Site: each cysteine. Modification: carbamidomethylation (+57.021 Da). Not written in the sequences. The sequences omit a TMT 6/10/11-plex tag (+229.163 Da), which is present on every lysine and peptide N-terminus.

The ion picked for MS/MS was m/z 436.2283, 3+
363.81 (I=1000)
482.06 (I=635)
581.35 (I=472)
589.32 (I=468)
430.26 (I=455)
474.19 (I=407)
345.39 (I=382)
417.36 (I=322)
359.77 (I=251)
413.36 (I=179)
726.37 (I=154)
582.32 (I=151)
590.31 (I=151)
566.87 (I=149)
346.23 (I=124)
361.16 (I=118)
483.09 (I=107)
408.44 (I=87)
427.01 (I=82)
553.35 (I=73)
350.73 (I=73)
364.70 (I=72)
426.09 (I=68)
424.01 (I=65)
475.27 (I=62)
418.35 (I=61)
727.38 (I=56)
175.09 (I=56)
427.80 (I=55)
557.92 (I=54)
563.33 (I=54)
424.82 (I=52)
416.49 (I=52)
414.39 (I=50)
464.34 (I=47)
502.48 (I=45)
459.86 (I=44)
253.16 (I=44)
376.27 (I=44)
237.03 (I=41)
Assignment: DHVHDLGER
Assignment confidence: 99%
Modified residues: only the fixed ones
Calculated monoisotopic mass: 1305.6629 Da
Bonds covered: 8 of 8
Protein match: DNA protection during starvation protein (dps, Q55024)
Residues: 74-82
Taxon: Synechococcus elongatus
Residues whose order the peaks leave open: none
Fragment ions:
y(1): 175.09
y(3): 361.16
y(5): 589.32
y(6): 726.37
y(6)++: 363.81
y(7)++: 413.36
y(8)++: 482.06
b(3): 581.35
b(4)++: 359.77
b(5)++: 417.36
b(7)++: 502.48
b(8)++: 566.87
b(2)-H2O: 464.34
b(3)-H2O: 563.33
b(4)-H2O++: 350.73
b(5)-H2O++: 408.44
a(3): 553.35
y(4) or b(6)++: 474.19
precursor-H2O+++: 430.26
b(3) isotope: 582.32
y(5) isotope: 590.31
y(6) isotope: 727.38

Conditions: The sample material stems from Synechococcus elongatus PCC 7942 = FACHB-805. Experimental condition: strain: PCC 7942; time: dawn; extract: insoluble pellet fraction. The digestion used trypsin. Measured on Orbitrap Fusion Lumos (CID). The fragment scans are low resolution (about ±0.5 m/z).